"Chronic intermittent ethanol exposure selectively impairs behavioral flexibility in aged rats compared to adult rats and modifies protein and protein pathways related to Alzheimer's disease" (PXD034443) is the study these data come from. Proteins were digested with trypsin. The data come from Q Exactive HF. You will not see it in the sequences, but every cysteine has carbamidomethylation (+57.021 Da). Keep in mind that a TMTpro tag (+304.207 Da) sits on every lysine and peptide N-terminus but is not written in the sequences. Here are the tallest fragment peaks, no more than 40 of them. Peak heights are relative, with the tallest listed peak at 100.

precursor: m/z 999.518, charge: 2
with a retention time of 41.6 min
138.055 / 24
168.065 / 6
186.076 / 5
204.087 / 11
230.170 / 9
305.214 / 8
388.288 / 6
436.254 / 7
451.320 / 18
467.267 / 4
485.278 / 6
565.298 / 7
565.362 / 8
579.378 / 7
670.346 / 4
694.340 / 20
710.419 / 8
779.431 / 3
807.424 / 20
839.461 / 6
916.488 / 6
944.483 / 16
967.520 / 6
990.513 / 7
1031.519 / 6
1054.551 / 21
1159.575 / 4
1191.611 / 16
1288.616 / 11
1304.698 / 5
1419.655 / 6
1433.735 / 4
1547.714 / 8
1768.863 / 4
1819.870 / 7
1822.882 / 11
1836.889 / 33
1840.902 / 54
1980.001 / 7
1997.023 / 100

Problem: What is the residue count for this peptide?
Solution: Length: 11 residues.

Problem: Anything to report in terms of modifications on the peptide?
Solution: Nope.

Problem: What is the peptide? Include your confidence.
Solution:
#1 MEELHSQEMQK (0.99)

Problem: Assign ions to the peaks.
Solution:
y1 451.32
y2 579.38
y3 710.42
y4 839.46
y5 967.52
y6 1054.55
y7 1191.61
y8 1304.70
y9 1433.74
b1 436.25
b2 565.30
b3 694.34
b4 807.42
b5 944.48
b6 1031.52
b7 1159.58
b8 1288.62
b9 1419.66
b10 1547.71
a4 779.43
a5 916.49
p-H2O++ 990.51
intact tag 305.21

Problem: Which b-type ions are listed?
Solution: b1, b2, b3, b4, b5, b6, b7, b8, b9 and b10.

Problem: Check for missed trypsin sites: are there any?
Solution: Zero.